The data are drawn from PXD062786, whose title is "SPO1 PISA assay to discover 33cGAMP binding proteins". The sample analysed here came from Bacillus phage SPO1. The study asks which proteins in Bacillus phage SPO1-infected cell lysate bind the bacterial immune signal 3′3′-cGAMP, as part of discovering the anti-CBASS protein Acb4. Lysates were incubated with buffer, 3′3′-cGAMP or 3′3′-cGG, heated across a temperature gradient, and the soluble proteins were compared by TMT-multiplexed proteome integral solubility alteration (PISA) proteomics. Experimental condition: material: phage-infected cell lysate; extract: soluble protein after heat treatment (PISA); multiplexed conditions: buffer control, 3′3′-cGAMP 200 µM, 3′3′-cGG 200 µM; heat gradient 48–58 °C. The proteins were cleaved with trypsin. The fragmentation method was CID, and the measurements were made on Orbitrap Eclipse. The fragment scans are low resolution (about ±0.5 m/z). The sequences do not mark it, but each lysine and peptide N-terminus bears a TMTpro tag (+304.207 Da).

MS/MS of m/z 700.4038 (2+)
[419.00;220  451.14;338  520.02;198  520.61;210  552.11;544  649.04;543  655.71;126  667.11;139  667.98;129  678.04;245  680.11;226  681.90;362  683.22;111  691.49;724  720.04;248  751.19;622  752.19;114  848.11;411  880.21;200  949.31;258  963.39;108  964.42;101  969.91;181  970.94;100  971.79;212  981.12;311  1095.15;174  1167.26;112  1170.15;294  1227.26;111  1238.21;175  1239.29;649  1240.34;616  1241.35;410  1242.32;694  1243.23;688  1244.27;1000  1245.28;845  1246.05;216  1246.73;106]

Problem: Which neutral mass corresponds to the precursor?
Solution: From (m/z − 1.00728) × 2 we get 1398.793 Da.

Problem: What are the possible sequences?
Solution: NTEAQTK
Match confidence: very strong

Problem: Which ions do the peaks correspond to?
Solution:
419.00	b1
451.14	y1
520.02	b2
552.11	y2
649.04	b3
680.11	y3
691.49	precursor-H2O 2+
720.04	b4
751.19	y4
752.19	y4 isotope
848.11	b5
880.21	y5
949.31	b6
981.12	y6

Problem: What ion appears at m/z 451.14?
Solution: m/z 451.14 is assigned as y1, that is, the last residue (K), charge 1+.

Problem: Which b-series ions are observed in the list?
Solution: b1, b2, b3, b4, b5 and b6.

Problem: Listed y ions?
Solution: y1, y2, y3, y4, y5 and y6.